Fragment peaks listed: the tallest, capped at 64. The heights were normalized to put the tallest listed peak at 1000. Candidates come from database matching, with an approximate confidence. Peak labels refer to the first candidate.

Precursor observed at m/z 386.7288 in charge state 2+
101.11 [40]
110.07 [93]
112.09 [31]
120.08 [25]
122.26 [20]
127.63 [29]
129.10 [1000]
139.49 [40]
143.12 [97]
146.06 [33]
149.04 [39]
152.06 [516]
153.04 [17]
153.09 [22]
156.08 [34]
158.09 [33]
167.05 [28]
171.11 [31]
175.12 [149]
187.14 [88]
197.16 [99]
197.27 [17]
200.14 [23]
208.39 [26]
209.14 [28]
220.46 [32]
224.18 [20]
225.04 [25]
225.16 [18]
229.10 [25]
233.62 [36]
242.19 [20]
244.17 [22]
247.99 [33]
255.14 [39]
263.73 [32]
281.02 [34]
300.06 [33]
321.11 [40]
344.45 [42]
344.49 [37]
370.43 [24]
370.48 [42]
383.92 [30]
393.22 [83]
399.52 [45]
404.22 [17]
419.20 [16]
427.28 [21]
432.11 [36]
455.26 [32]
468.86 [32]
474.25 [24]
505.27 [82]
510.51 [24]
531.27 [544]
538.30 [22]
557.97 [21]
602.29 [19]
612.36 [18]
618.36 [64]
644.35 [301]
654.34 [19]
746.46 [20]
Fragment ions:
- y1, 175.12
- y4, 474.25
- y5, 531.27
- y6, 644.35
- b2, 242.19
- y1-17, 158.09
- y2-17, 255.14
- b2-18, 224.18
- b2-17, 225.16
- a1, 101.11
- immonium R-17, 112.09
Peptide call: KLGMAPR
Confidence: 0.99
Other contenders: none found
Mods: none; Formula: C33H61N11O8S; Calculated mass: 771.4425 Da; Intensity explained: 27%; Cleavages seen: 4 of 6; Neutral mass: 771.443 Da

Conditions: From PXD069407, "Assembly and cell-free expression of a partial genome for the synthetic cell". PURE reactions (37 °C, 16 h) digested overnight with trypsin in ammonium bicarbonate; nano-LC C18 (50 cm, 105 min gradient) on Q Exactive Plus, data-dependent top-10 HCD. Sample conditions: material: cell-free expression reaction (PURE system); time: 16 h at 37 °C; extract: tryptic digest. Protease for the digest: trypsin.